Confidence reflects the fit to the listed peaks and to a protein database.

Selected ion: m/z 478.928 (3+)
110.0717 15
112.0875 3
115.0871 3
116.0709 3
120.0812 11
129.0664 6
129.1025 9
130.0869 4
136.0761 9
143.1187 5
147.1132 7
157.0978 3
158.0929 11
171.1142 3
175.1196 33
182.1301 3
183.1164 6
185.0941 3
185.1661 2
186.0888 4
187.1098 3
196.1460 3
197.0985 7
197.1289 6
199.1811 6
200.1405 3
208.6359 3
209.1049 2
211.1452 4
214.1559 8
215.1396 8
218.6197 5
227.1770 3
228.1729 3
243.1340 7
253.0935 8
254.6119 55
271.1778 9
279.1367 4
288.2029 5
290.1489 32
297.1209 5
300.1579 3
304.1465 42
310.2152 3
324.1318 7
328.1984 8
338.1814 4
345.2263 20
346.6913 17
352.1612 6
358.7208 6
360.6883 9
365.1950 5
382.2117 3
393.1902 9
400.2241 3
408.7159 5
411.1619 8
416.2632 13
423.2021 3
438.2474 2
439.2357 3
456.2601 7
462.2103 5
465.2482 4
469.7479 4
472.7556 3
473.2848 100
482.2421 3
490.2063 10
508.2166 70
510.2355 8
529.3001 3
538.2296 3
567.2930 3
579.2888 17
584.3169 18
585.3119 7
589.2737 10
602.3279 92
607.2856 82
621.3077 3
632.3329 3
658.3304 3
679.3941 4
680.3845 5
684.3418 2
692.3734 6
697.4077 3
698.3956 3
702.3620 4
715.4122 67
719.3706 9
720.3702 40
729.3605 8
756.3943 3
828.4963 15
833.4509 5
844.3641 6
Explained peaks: 175.1196 y1+, 288.2029 y2+, 345.2263 y3+, 416.2632 y4+, 208.6359 y4++, 473.2848 y5+, 602.3279 y6+, 715.4122 y7+, 828.4963 y8+, 185.0941 b2+, 393.1902 b4+, 197.0985 b4++, 508.2166 b5+, 254.6119 b5++, 607.2856 b6+, 304.1465 b6++, 720.3702 b7+, 360.6883 b7++, 833.4509 b8+, 158.0929 y1-NH3+, 271.1778 y2-NH3+, 328.1984 y3-NH3+, 456.2601 y5-NH3+, 584.3169 y6-H2O+, 697.4077 y7-H2O+, 490.2063 b5-H2O+, 589.2737 b6-H2O+, 702.3620 b7-H2O+, 157.0978 a2+, 365.1950 a4+, 579.2888 a6+, 692.3734 a7+, 129.0664 int(GA), 143.1187 int(GL-CO), 171.1142 int(GL), 186.0888 int(GAG), 199.1811 int(IL-CO), 209.1049 int(AH), 215.1396 int(LE-CO), 227.1770 int(IL), 243.1340 int(LE), 253.0935 int(HD), 300.1579 int(LEG), 324.1318 int(AHD), 352.1612 int(HDV), 411.1619 int(SAHD), 423.2021 int(AHDV), 465.2482 int(HDVI), 110.0717 immonium H, 112.0875 immonium R-NH3
Top candidate: PSAHDVILEGAGLR [99%]
Modified residues: none
Molecular formula: C62H103N19O20
Matched intensity: 77%
Bond coverage: 11 of 13
From protein: Laminin subunit gamma-2 (LAMC2, Q13753)
Protein's organism: Homo sapiens
Specificity: one end was not made by the enzyme

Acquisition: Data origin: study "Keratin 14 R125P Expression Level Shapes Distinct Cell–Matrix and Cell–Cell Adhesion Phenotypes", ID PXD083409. The sample under study is from Homo sapiens. Experimental condition: material: integrin adhesion complexes from keratinocytes; time: 72 h culture; extract: DTBP-crosslinked integrin adhesion complex isolation, in-gel trypsin digestion. Proteins were digested with trypsin. The instrument was Q Exactive HF.